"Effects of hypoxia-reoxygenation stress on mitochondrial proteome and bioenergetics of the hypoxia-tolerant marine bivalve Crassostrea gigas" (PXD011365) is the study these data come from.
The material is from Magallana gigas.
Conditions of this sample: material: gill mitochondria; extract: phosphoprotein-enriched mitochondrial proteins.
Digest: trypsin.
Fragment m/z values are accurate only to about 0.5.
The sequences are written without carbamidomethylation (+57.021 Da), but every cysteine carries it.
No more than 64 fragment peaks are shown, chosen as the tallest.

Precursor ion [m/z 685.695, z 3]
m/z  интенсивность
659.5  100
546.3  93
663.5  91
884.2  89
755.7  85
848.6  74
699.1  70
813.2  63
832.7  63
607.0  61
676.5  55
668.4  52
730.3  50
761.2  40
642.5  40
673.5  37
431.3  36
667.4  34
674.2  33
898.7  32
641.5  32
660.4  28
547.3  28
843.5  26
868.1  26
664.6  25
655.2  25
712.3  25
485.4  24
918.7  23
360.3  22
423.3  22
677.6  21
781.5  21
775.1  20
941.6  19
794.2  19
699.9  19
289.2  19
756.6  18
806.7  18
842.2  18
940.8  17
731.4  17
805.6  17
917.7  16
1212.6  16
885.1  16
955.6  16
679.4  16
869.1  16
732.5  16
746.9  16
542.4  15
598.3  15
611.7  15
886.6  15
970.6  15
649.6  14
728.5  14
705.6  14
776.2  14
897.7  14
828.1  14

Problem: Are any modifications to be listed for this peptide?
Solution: The answer is no.

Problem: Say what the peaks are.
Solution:
289.2 → y2+
360.3 → y3+
431.3 → y4+
546.3 → y5+
659.5 → y6+
730.3 → y7+
843.5 → y8+
970.6 → b8+
542.4 → b9++
1212.6 → b10+
607.0 → b10++
663.5 → b11++
699.1 → b12++
755.7 → b13++
813.2 → b14++
848.6 → b15++
884.2 → b16++
547.3 → y5+ iso1
660.4 → y6+ iso1
731.4 → y7+ iso1

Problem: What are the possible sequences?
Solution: KLEQDINELEIALDAANR
Confidence: very high